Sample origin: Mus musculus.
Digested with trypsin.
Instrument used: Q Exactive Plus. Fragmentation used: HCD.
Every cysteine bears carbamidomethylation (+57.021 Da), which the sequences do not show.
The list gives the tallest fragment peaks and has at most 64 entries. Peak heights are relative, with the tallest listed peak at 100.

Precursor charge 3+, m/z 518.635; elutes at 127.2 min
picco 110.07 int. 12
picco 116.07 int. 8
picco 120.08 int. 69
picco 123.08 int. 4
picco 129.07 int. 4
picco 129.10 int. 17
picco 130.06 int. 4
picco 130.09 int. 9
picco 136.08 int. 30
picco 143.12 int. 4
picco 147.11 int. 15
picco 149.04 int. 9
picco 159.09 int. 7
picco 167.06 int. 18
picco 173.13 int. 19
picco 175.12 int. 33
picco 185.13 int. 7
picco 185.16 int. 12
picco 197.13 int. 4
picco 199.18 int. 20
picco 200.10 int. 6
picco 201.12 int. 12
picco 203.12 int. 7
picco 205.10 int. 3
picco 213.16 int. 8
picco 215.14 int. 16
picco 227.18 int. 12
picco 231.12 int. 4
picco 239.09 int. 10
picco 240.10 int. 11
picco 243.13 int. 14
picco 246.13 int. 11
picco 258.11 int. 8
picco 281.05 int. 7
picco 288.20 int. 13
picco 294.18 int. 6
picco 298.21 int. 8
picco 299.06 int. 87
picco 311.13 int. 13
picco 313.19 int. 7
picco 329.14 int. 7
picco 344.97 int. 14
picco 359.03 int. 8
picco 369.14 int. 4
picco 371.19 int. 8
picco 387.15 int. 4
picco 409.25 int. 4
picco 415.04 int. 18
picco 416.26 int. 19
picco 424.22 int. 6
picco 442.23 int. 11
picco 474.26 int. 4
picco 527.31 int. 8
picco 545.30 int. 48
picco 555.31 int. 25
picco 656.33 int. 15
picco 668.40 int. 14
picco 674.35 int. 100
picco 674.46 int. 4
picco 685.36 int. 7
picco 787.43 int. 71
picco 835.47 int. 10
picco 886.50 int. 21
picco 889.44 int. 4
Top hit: LLEQALVIEEQLR
Match confidence: 99%
Modified residues: none
Chemical formula: C69H120N18O22
Monoisotopic mass: 1552.8825 Da
Bonds covered: 9 of 12
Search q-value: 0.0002
Measured neutral mass: 1552.883 Da
Residues whose order the peaks leave open: E3-A5
Assigned peaks:
| m/z | ion |
|---|---|
| 175.12 | y1 |
| 199.18 | a2 |
| 227.18 | b2 |
| 288.20 | y2 |
| 311.13 | int EQA-H2O |
| 313.19 | int QAL |
| 329.14 | int EQA |
| 369.14 | int EEQ-H2O |
| 371.19 | int LEQ |
| 387.15 | int EEQ |
| 416.26 | y3 |
| 442.23 | int LEQA |
| 545.30 | y4 |
| 555.31 | b5 |
| 656.33 | y5-H2O |
| 668.40 | b6 |
| 674.35 | y5 |
| 787.43 | y6 |
| 886.50 | y7 |